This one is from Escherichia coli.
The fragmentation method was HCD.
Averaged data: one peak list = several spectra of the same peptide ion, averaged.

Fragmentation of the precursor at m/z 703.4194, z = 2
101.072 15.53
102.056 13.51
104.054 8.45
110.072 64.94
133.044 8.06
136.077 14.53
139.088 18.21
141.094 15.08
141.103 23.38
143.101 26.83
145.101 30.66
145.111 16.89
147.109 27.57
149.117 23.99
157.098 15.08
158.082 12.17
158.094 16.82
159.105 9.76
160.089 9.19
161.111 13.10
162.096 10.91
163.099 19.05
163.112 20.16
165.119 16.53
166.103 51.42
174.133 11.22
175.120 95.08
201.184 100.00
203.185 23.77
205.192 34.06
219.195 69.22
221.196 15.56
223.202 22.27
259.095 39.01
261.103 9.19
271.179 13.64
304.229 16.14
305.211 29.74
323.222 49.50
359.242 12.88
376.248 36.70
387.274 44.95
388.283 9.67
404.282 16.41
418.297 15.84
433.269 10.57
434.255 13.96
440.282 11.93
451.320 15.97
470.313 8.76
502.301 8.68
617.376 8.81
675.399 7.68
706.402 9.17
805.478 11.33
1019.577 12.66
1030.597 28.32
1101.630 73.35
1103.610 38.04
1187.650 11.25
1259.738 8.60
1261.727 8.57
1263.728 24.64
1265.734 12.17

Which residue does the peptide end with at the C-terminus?
R (arginine).

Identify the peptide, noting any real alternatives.
(itraq8)-AGSSVVVDVLR
Reliability: almost certain, 99%
Other candidates: n/a

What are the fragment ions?
| m/z | ion |
|---|---|
| 158.094 | y1-NH3 |
| 175.120 | y1 |
| 271.179 | y2-NH3 |
| 305.211 | tag ion |
| 376.248 | b1 |
| 387.274 | y3 |
| 388.283 | y3 isotope |
| 433.269 | b2 |
| 502.301 | y4 |
| 706.402 | b5 |
| 805.478 | b6 |
| 1019.577 | b8 |
| 1030.597 | y10 |

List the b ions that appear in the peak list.
b1, b2, b5, b6 and b8.

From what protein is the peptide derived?
Altronate dehydratase (uxaA, P42604), residues 366 to 376.

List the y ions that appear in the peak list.
y1, y3, y4 and y10.

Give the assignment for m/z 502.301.
m/z 502.301 = y4; the last 4 residues (DVLR), charge 1+.